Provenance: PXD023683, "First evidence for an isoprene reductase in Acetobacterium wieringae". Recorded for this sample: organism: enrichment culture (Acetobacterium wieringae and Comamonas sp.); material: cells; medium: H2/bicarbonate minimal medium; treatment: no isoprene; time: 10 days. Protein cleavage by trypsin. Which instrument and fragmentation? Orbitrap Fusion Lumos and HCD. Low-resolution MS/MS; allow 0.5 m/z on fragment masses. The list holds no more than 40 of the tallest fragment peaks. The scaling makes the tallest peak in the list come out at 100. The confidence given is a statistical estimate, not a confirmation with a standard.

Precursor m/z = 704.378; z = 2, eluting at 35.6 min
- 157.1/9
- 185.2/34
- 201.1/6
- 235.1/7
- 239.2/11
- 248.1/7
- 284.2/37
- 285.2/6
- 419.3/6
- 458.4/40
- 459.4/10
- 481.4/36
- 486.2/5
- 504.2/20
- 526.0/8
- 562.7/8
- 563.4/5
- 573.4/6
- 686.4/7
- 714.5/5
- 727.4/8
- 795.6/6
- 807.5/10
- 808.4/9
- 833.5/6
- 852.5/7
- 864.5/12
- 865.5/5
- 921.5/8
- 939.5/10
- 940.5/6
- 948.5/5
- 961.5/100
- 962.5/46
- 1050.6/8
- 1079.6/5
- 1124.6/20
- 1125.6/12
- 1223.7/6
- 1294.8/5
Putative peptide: IAVYPGSFDPITK [high, 99%]
Intensity explained: 71%
Bond coverage: 9 of 12
Order taken from the database: S7-F8, P10-I11, T12-K13
Fragment ions:
a2	157.1
b2	185.2
y2	248.1
b3	284.2
a4	419.3
y4	458.4
y4 isotope	459.4
y9^2	481.4
y5	573.4
y7	807.5
y8	864.5
y8 isotope	865.5
y9	961.5
y9 isotope	962.5
y10	1124.6
y10 isotope	1125.6
y11	1223.7
y12	1294.8